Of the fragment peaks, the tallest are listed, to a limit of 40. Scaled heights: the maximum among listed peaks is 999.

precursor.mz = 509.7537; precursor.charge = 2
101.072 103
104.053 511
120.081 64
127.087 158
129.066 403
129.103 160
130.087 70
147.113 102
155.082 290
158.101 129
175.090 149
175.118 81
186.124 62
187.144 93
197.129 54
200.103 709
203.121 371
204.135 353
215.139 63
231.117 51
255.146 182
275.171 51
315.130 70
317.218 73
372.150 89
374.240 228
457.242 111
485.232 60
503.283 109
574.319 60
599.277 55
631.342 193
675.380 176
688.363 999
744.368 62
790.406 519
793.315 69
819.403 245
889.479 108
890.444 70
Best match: AGAMGGAEGIGK (0.99)
Explained intensity: 60%; Bond coverage: 10 of 11; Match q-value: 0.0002; Measured neutral mass: 1017.493 Da; Order not fixed by the main ion series: A1-G2
Peak assignments: [(101.072, "a2"), (104.053, "immonium M"), (129.066, "b2"), (129.103, "y1-H2O"), (130.087, "y1-NH3"), (147.113, "y1"), (186.124, "y2-H2O"), (200.103, "b3"), (204.135, "y2"), (315.130, "GGAE internal"), (317.218, "y3"), (374.240, "y4"), (503.283, "y5"), (574.319, "y6"), (631.342, "y7"), (688.363, "y8"), (819.403, "y9"), (890.444, "y10")]

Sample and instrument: Enzyme used for proteolysis: trypsin. The experiment used Q Exactive as its mass spectrometer.